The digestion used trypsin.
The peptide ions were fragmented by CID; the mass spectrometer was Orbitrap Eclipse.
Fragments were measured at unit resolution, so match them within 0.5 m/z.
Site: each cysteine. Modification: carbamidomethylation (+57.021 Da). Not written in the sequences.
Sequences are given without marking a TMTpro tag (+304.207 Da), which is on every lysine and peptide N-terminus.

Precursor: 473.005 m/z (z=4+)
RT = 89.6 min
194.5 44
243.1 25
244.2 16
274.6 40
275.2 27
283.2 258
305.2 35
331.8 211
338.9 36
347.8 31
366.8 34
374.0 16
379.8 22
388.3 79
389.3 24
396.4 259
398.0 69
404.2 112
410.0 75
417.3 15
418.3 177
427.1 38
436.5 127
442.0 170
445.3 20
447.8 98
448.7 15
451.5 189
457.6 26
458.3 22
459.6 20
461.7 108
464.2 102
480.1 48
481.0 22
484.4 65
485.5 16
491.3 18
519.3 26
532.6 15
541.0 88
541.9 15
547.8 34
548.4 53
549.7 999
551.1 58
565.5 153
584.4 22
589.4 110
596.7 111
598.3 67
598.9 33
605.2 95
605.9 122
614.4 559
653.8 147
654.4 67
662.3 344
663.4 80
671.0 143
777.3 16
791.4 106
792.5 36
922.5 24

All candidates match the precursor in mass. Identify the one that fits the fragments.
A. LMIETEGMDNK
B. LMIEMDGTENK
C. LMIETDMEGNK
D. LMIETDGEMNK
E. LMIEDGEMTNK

B (LMIEMDGTENK). b and y ions that find a matching peak: 9 for A, 14 for B, 10 for C, 10 for D and 10 for E.

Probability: 99%
Peak labels:
- y2 2+, 283.2
- b3 2+, 331.8
- y3 2+, 347.8
- b4 2+, 396.4
- b1, 418.3
- y1, 451.5
- b5 2+, 461.7
- y6 2+, 484.4
- y7-H2O 2+, 541.0
- y7 2+, 549.7
- y2, 565.5
- b8-H2O 2+, 589.4
- y8 2+, 614.4
- b9-H2O 2+, 653.8
- y9 2+, 671.0
- b4, 791.4
- b4 M+1, 792.5
- b5, 922.5